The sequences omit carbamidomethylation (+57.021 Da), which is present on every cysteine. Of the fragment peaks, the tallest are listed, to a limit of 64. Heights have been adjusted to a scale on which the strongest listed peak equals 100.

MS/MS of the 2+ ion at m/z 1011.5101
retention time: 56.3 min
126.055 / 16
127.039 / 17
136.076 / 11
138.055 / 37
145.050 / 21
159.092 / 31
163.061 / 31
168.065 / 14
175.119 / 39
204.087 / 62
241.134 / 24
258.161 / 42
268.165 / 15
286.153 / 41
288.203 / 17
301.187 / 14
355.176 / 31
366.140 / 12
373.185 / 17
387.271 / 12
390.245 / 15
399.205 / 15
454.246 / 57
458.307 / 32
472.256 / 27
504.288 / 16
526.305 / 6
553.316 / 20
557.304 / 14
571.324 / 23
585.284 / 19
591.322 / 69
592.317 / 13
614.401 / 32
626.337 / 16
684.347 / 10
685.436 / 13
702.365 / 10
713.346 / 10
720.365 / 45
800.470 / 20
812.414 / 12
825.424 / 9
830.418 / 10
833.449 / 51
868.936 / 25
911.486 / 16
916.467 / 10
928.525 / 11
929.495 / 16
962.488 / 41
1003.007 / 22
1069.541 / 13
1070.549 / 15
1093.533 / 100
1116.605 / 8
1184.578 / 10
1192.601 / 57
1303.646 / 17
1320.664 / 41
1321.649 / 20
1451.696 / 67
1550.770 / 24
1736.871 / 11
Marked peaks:
175.119 y(1) +R
390.245 y(3) +SK
504.288 y(4) +N
591.322 y(5) +S
720.365 y(6) +E
833.449 y(7) +L
962.488 y(8) +E
1093.533 y(9) +M
1192.601 y(10) +V
1320.664 y(11) +Q
1451.696 y(12) +M
1550.770 y(13) +V
825.424 y(14)^2 +V
1736.871 y(15) +S
868.936 y(15)^2
286.153 b(2) +WV
373.185 b(3) +S
472.256 b(4) +V
571.324 b(5) +V
702.365 b(6) +M
830.418 b(7) +Q
929.495 b(8) +V
1303.646 y(11)-NH3
355.176 b(3)-H2O
454.246 b(4)-H2O
553.316 b(5)-H2O
684.347 b(6)-H2O
812.414 b(7)-H2O
911.486 b(8)-H2O
258.161 a(2)
1003.007 prec-NH3^2
159.092 W immonium
Interpretation: WVSVVMQVMELESNSKR (confidence 99%)
Mods: none | Molecular formula: C87H144N24O27S2 | Calculated monoisotopic mass: 2021.0074 Da | Intensity explained: 64%

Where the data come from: Sample: Homo sapiens. The fragmentation method was HCD.